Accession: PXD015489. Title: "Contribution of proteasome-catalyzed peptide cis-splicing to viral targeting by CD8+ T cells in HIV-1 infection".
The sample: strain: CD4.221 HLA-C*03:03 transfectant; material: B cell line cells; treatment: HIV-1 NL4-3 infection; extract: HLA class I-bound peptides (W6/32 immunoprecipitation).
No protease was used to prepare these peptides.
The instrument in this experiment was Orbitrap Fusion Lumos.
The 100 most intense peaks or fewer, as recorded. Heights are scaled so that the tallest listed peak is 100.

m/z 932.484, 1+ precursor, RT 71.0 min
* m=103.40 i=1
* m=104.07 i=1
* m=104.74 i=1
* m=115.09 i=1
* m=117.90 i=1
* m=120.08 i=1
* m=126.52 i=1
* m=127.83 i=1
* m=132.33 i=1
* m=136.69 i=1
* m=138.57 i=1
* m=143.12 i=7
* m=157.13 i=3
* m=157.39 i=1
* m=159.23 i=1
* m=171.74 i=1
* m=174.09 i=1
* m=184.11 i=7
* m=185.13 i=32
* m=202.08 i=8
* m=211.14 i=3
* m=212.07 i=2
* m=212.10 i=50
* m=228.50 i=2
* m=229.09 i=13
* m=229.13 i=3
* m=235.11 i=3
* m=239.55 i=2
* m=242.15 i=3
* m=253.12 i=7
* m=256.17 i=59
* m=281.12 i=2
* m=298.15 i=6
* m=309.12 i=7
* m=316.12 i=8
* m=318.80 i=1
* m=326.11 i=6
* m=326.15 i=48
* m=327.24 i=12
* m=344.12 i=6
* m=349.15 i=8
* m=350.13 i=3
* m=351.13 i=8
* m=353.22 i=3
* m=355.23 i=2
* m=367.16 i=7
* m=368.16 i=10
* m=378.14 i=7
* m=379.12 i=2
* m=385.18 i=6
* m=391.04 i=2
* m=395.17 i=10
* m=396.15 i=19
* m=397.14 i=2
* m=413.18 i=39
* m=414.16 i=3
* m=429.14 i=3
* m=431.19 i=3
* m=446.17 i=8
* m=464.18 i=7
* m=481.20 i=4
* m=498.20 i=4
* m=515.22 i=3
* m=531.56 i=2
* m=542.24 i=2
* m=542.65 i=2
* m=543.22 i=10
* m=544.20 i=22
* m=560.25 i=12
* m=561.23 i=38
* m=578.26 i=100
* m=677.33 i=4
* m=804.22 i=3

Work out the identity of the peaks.
578.26  y5
256.17  b3
212.10  int. PN
326.15  int. PNN
413.18  int. PNNS
561.23  y5-NH3
185.13  b2
229.09  int. NN
327.24  a4
560.25  y5-H2O
316.12  int. NNS
349.15  y3-H2O
202.08  int. NS
253.12  y2
464.18  y4-NH3
184.11  int. PN-CO
367.16  y3
481.20  y4
677.33  y6
242.15  int. AAV
235.11  y2-H2O
157.13  a2
355.23  b4
120.08  imm. F
174.09  int. NS-CO

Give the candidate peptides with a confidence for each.
IAAVPNNSF
Confidence: confident

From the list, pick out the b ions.
b2, b3 and b4.

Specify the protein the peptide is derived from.
Proprotein convertase subtilisin/kexin type 7 (PCSK7, Q16549), residues 236 to 244.

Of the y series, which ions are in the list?
y2, y3, y4, y5 and y6.